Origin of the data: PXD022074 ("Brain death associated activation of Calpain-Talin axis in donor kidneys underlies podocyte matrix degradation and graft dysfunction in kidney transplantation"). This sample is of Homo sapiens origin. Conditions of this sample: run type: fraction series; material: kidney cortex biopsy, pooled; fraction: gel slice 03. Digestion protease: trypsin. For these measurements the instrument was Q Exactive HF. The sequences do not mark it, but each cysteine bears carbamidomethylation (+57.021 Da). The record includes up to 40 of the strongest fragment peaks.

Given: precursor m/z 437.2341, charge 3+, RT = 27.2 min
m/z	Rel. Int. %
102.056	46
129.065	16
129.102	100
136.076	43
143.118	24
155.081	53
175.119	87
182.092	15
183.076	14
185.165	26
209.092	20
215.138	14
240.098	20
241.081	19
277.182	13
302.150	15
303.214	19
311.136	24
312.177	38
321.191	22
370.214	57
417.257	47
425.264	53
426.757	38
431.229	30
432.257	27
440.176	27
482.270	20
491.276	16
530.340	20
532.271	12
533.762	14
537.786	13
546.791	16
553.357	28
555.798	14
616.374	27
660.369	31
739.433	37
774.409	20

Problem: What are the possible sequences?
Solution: QAEEIGEKLHR 99%

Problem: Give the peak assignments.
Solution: 175.119 is y1+; 312.177 is y2+; 425.264 is y3+; 553.357 is y4+; 277.182 is y4++; 370.214 is y6++; 426.757 is y7++; 491.276 is y8++; 555.798 is y9++; 482.270 is y8-H2O++; 546.791 is y9-H2O++; 182.092 is b2-H2O+; 183.076 is b2-NH3+; 311.136 is b3-H2O+; 440.176 is b4-H2O+; 431.229 is precursor-H2O+++; 102.056 is imm(E)

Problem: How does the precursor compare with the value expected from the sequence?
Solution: That is an error of +1.4 ppm, since the calculated m/z is 437.2335.

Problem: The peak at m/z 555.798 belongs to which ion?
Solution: Ion: y9++. m/z: 555.798. Corresponds to the last 9 residues (EEIGEKLHR), charge 2+.